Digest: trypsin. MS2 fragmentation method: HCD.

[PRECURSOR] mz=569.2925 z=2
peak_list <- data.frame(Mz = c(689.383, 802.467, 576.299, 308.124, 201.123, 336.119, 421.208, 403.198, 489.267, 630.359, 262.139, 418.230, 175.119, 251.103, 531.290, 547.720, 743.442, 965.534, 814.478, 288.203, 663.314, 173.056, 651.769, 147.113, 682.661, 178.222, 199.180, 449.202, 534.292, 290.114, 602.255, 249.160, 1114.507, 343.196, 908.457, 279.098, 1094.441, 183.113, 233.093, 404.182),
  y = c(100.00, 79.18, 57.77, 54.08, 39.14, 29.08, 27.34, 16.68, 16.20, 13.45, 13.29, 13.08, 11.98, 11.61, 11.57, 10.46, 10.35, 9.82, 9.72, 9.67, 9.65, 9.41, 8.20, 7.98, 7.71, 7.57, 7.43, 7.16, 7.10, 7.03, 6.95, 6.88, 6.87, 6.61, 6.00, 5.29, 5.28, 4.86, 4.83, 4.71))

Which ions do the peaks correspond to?
| m/z | ion |
|---|---|
| 147.113 | y1 +K |
| 262.139 | y2 +D |
| 418.230 | y4 +GV |
| 489.267 | y5 +A |
| 576.299 | y6 +S |
| 689.383 | y7 +L |
| 802.467 | y8 +I |
| 965.534 | y9 +Y |
| 173.056 | b2 +GN(deam) |
| 336.119 | b3 +Y |
| 449.202 | b4 +I |
| 343.196 | y3-H2O |
| 308.124 | a3 |
| 421.208 | a4 |
| 183.113 | internal-LS-H2O |
| 201.123 | internal-LS |
| 251.103 | internal-N(deam)Y-CO |
| 279.098 | internal-N(deam)Y |

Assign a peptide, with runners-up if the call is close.
1) GN(deam)YILSAGVDK [0.98]